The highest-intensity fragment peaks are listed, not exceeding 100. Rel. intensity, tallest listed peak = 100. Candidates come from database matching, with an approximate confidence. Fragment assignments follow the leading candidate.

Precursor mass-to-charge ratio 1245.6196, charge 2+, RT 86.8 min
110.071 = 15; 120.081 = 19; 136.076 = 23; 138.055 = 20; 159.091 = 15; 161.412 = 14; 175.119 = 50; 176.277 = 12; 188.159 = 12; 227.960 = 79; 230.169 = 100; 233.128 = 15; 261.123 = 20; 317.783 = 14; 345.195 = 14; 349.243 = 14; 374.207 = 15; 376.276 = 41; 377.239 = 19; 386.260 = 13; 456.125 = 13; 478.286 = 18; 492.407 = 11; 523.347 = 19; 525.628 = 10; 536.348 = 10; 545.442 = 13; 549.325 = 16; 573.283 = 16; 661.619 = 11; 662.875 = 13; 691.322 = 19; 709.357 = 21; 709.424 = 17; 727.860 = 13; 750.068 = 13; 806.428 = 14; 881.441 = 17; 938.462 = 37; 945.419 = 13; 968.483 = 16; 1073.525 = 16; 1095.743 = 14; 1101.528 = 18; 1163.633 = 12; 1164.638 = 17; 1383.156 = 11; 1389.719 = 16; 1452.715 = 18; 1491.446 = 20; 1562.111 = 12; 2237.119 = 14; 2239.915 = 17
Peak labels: 376.276 y1, 523.347 y2, 709.424 y3, 1163.633 y7, 1389.719 y9, 377.239 b1, 478.286 b2, 549.325 b3, 709.357 b4, 881.441 b6, 938.462 b7, 1101.528 b8, 349.243 a1, 1073.525 a8, 120.081 imm(F), 136.076 imm(Y), 159.091 imm(W), 230.169 whole tag, 1164.638 y7 13C
Possible peptides:
1. [TMT6plex]-FTAC[Carbamidomethyl]ATGYPEPEVEWFK[TMT6plex] (99%)
Elemental formula: C111[13C]8H170N22[15N]2O32S
Calculated monoisotopic mass: 2489.2343 Da
Precursor error: -3.9 ppm
Backbone bonds with an ion: 11 of 16
From protein: Protein Obscurin (Obsc, A8DYP0)
Location: 2736-2752
Precursor neutral mass: 2489.225 Da

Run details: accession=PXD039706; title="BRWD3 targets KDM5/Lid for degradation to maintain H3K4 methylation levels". Sample from Drosophila melanogaster. The sample: material: embryos; time: 18-24 h after egg laying; extract: anti-HA immunoprecipitation; mixed conditions: BRWD3-HA IP and Oregon-R control IP, 3 replicates each. The enzyme used for digestion was trypsin. MS/MS on Orbitrap Fusion, fragmentation by HCD.